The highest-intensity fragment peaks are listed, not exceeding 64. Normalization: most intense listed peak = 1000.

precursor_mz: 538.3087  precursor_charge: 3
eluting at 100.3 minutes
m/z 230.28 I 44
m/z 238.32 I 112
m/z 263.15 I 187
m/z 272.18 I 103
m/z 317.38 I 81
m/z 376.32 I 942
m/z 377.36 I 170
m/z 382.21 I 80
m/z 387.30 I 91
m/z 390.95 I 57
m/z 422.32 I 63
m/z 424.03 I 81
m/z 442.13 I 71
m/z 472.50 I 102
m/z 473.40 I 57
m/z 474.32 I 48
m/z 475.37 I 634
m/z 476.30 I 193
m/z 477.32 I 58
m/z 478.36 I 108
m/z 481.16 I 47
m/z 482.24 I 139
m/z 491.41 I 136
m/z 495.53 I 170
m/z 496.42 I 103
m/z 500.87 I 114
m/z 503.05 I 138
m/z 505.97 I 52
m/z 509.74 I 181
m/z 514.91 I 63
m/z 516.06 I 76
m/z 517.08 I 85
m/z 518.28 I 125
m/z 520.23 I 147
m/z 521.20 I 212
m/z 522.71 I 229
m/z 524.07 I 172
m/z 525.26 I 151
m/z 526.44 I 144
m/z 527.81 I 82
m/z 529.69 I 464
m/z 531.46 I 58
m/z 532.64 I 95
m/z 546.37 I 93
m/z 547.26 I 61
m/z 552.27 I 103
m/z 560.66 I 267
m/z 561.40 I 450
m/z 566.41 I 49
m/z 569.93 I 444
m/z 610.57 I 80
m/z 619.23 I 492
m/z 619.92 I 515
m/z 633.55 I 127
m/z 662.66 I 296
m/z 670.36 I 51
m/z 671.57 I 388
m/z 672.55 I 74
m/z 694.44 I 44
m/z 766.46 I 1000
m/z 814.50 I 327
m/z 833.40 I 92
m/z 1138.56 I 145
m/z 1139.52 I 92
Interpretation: TGLPLSTYFSAVK[+229.1629]
Certainty: weak, 50%
Alternatives: TGLPISTYFSAVK[+229.1629], weak, 50%
The I/L forms fit the peaks equally well.
Neutral mass: 1611.904 Da
Annotated peaks under the best match: 238.32 is y2(2+); 272.18 is b3; 317.38 is y4(2+); 376.32 is y1; 377.36 is y1+i; 390.95 is y5(2+); 472.50 is y6(2+); 475.37 is y2; 476.30 is y2+i; 482.24 is b5; 522.71 is y7(2+); 532.64 is precursor-H2O(3+); 546.37 is y3; 566.41 is y8(2+); 569.93 is b11(2+); 610.57 is b12-H2O(2+); 619.23 is b12(2+); 633.55 is y4; 670.36 is b7; 671.57 is y10(2+); 833.40 is b8; 1138.56 is b11; 1139.52 is b11+i

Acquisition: organism=Mus musculus. The sample: material: liver; strain: Collaborative Cross inbred strains (mixed); mixed: 10 Collaborative Cross mice of both sexes plus pooled reference channel. Peptides were generated by digestion with trypsin. Instrument used: Orbitrap Fusion Lumos. Fragmentation used: CID. MS2 resolution: low (0.5 m/z tolerance).